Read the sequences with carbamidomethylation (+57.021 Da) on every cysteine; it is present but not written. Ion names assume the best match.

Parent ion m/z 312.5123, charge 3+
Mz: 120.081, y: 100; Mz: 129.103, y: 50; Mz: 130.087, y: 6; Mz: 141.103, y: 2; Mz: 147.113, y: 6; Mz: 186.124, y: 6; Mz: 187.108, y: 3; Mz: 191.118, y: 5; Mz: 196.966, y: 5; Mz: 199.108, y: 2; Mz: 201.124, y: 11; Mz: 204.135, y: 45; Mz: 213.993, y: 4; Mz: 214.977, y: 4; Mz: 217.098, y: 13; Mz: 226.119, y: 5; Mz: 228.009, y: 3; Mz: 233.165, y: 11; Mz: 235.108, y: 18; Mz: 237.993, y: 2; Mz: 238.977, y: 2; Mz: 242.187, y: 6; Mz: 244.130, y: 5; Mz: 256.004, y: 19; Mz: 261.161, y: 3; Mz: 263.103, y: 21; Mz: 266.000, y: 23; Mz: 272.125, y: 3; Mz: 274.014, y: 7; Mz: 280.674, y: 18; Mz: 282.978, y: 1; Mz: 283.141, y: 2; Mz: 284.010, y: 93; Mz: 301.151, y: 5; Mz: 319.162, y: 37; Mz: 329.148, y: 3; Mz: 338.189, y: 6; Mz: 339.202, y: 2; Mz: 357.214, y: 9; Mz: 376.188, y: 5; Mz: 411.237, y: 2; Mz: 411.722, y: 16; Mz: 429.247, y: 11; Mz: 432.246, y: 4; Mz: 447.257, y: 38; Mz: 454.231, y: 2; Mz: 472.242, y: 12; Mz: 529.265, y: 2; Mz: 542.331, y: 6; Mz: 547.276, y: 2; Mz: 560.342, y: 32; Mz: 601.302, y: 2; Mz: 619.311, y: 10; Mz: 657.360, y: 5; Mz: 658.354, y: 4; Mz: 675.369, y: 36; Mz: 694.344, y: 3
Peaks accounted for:
147.113	y1+
204.135	y2+
319.162	y3+
447.257	y4+
560.342	y5+
280.674	y5++
675.369	y6+
338.189	y6++
411.722	y7++
261.161	b2+
376.188	b3+
129.103	y1-H2O+
130.087	y1-NH3+
186.124	y2-H2O+
187.108	y2-NH3+
301.151	y3-H2O+
429.247	y4-H2O+
542.331	y5-H2O+
657.360	y6-H2O+
233.165	a2+
235.108	FD-CO internal
242.187	IK internal
244.130	KD internal
263.103	FD internal
357.214	DIK internal
472.242	DIKD internal
120.081	F immonium
Proposed sequence: IFDIKDGK
Probability: 0.99
Competing matches: none found
Molecular formula: C43H70N10O13 | Precursor mass error: +2.9 ppm | Cleavages seen: 7 of 7 | Protein match: Actin nucleation-promoting factor WASL (WASL, O00401) | Location: 80-87 | Species: Homo sapiens | Precursor neutral mass: 934.515 Da

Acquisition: Species of origin: Homo sapiens. Protease: trypsin. How were the ions fragmented? By HCD.